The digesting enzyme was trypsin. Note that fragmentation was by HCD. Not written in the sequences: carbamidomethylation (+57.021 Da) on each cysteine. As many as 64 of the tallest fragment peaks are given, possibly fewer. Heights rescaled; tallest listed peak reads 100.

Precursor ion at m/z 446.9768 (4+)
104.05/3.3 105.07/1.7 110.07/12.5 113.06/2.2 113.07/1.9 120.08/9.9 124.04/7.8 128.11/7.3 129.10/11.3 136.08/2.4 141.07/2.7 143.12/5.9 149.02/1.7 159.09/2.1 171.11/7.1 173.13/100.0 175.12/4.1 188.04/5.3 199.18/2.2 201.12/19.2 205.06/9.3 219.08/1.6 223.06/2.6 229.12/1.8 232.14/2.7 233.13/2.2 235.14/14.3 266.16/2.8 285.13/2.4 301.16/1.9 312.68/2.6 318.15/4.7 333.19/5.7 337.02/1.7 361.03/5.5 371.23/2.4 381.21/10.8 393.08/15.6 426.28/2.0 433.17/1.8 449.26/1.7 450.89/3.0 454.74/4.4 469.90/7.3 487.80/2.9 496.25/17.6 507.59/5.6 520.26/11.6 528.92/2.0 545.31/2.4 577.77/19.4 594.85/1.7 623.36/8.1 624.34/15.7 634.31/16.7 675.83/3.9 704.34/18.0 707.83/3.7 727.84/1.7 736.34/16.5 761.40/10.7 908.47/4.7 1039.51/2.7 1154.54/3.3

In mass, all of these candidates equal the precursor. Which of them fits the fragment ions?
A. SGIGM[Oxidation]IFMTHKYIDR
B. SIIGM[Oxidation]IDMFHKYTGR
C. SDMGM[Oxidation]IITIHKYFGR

B: SIIGM[Oxidation]IDMFHKYTGR.

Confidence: 99%
Fragment ions: 175.12 [y1], 232.14 [y2], 333.19 [y3], 496.25 [y4], 624.34 [y5], 312.68 [y5^2], 761.40 [y6], 381.21 [y6^2], 908.47 [y7], 454.74 [y7^2], 1039.51 [y8], 520.26 [y8^2], 1154.54 [y9], 577.77 [y9^2], 634.31 [y10^2], 707.83 [y11^2], 736.34 [y12^2], 528.92 [y13^3], 201.12 [b2], 371.23 [b4], 675.83 [y11-CH4SO^2], 704.34 [y12-CH4SO^2], 173.13 [a2], 143.12 [internal IG-CO], 171.11 [internal IG], 205.06 [internal GM[Oxidation]], 229.12 [internal ID], 266.16 [internal HK], 285.13 [internal FH], 318.15 [internal IGM[Oxidation]], 433.17 [internal GM[Oxidation]ID], 104.05 [immonium M], 110.07 [immonium H], 120.08 [immonium F], 136.08 [immonium Y]